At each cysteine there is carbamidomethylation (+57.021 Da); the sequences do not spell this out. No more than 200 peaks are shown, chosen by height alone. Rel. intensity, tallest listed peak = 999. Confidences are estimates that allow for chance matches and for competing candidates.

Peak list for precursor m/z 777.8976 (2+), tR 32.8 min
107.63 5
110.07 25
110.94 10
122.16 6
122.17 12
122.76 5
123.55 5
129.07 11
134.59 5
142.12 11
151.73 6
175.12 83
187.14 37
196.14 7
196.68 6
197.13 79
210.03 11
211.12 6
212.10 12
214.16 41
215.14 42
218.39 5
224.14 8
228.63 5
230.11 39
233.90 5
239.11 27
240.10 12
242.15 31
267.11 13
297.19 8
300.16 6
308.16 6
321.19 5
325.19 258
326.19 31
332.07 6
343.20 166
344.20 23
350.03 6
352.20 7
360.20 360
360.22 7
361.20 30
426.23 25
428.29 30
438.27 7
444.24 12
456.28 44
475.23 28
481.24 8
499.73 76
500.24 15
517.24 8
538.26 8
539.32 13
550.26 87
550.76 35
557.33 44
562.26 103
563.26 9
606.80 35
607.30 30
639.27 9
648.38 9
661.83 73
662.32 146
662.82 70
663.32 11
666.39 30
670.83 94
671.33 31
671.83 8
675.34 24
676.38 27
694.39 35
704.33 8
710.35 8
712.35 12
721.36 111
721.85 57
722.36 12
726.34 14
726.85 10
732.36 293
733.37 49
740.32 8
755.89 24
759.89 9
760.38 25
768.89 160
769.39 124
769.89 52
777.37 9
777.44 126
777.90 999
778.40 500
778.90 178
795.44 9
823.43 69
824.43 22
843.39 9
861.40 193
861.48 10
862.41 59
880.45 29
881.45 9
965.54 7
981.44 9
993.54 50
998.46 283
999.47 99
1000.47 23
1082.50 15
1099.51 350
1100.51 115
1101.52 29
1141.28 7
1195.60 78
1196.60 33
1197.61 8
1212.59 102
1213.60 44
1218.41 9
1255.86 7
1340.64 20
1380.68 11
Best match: LTQITHEGISDGQR
Probability: 0.99
Mods: none
Calculated mass: 1553.7798 Da
Explained intensity: 93%
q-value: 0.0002
Residues whose order the peaks leave open: G12-Q13
Identified fragments: 110.07 (imm(H)) | 175.12 (y1) | 187.14 (a2) | 197.13 (b2-H2O) | 211.12 (internal TH-CO) | 212.10 (internal TQ-H2O) | 214.16 (internal QI-CO) | 215.14 (b2) | 230.11 (internal TQ) | 239.11 (internal TH) | 242.15 (internal QI) | 267.11 (internal HE) | 300.16 (internal EGI) | 325.19 (b3-H2O) | 326.19 (b3-H2O iso1) | 343.20 (b3) | 344.20 (b3 iso1) | 352.20 (internal ITH) | 360.20 (y3) | 361.20 (y3 iso1) | 428.29 (a4) | 438.27 (b4-H2O) | 444.24 (internal TQIT) | 456.28 (b4) | 475.23 (y4) | 481.24 (internal ITHE) | 499.73 (y9²⁺) | 500.24 (y9²⁺ iso1) | 539.32 (b5-H2O) | 550.26 (y10²⁺) | 550.76 (y10²⁺ iso1) | 557.33 (b5) | 562.26 (y5) | 563.26 (y5 iso1) | 606.80 (y11²⁺) | 607.30 (y11²⁺ iso1) | 661.83 (y12-H2O²⁺) | 662.32 (y12-NH3²⁺) | 662.82 (y12-NH3²⁺ iso1) | 663.32 (y12-NH3²⁺ iso2) | 666.39 (a6) | 670.83 (y12²⁺) | 671.33 (y12²⁺ iso1) | 671.83 (y12²⁺ iso2) | 675.34 (y6) | 676.38 (b6-H2O) | 694.39 (b6) | 712.35 (y13-H2O²⁺) | 721.36 (y13²⁺) | 721.85 (y13²⁺ iso1) | 722.36 (y13²⁺ iso2) | 732.36 (y7) | 733.37 (y7 iso1) | 768.89 (prec-H2O²⁺) | 769.39 (prec-H2O²⁺ iso1) | 769.89 (prec-H2O²⁺ iso2) | 777.90 (prec²⁺) | 778.40 (prec²⁺ iso1) | 778.90 (prec²⁺ iso2) | 795.44 (a7) | 823.43 (b7) | 824.43 (b7 iso1) | 843.39 (y8-H2O) | 861.40 (y8) | 862.41 (y8 iso1) | 880.45 (b8) | 881.45 (b8 iso1) | 965.54 (a9) | 981.44 (y9-NH3) | 993.54 (b9) | 998.46 (y9) | 999.47 (y9 iso1) | 1000.47 (y9 iso2) | 1099.51 (y10) | 1100.51 (y10 iso1) | 1101.52 (y10 iso2) | 1195.60 (b11) | 1196.60 (b11 iso1) | 1197.61 (b11 iso2) | 1212.59 (y11) | 1213.60 (y11 iso1) | 1340.64 (y12) | 1380.68 (b13)

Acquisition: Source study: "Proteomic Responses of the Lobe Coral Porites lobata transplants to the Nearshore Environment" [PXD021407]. The origin of the sample is Porites lobata. Recorded for this sample: material: coral fragment; extract: host S9 post-mitochondrial protein fraction, tryptic digest. enzyme=trypsin. Recorded with HCD fragmentation (instrument: Q Exactive).